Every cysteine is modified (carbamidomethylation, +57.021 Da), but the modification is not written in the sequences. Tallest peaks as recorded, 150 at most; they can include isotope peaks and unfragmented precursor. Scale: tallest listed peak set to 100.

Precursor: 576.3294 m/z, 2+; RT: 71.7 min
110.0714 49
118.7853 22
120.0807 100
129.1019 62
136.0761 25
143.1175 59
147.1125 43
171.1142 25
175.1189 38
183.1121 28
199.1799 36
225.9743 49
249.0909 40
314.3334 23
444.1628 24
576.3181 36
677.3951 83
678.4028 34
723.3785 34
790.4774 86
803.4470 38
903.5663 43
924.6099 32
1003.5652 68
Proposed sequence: M[Oxidation]TLLFEILR [99%]
Elemental formula: C53H90N12O14S
Calculated monoisotopic mass: 1150.6420 Da
Precursor error: +1.9 ppm
Explained intensity: 39%
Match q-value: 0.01
Neutral mass: 1150.644 Da
Order not shown by the fragments: M1-T2, F5-L8
Marked peaks:
175.1189  y1
677.3951  y5
790.4774  y6
903.5663  y7
249.0909  b2
120.0807  imm. F
678.4028  y5 isotope

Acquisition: Taxon: Scophthalmus maximus. The sample: material: liver lipid droplets; time: 48 hours post-injection; treatment: PBS injection (control). Proteins were digested with trypsin. The fragmentation method was HCD, and the measurements were made on Q Exactive HF.